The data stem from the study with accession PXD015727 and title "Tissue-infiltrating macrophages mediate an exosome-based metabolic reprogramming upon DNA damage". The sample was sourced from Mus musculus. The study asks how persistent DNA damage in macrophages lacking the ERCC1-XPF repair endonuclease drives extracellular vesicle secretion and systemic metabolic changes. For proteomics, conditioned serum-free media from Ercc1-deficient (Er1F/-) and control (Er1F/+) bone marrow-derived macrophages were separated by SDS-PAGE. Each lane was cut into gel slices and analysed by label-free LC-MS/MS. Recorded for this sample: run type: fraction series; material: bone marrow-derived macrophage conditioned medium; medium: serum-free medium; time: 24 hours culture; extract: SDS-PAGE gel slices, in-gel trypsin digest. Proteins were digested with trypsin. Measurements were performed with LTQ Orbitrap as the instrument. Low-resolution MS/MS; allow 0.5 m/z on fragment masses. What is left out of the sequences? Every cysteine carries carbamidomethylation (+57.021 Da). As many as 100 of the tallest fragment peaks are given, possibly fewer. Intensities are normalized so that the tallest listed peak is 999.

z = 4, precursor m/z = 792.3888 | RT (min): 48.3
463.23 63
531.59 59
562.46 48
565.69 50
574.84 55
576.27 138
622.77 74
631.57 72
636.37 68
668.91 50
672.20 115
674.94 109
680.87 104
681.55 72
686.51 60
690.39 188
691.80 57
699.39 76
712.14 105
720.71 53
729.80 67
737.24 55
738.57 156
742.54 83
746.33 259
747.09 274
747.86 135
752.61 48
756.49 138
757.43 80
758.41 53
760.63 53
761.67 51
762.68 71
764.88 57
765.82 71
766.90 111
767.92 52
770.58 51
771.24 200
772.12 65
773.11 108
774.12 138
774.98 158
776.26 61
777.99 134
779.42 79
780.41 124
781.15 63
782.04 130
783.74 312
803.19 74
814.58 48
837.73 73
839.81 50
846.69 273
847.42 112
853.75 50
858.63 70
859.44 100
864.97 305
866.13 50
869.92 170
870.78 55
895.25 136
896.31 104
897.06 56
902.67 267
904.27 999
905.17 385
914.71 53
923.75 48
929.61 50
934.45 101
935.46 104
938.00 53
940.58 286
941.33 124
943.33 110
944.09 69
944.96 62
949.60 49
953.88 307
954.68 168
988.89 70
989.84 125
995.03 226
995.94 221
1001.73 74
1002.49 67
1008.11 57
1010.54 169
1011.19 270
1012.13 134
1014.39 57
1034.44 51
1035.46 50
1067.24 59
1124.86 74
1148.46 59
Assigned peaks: y16++ (904.27), y17++ (953.88), y15++ (846.69), y27+++ (995.03), y18++ (1010.54), b14++ (738.57), b5 (576.27), b15++ (782.04), y7 (699.39), b4 (463.23), b10 (1034.44)
Best match: SPYDIGKSADLNVDSIISYWKDHGAASEK 99%
PTMs: none
Elemental formula: C140H212N36O48
Calculated monoisotopic mass: 3165.5255 Da
Precursor error: +0.2 ppm
Intensity explained: 22%
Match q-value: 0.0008
Protein: Chitinase-like protein 3 (Chil3, O35744)
Protein positions: 231-259
Observed mass: 3165.526 Da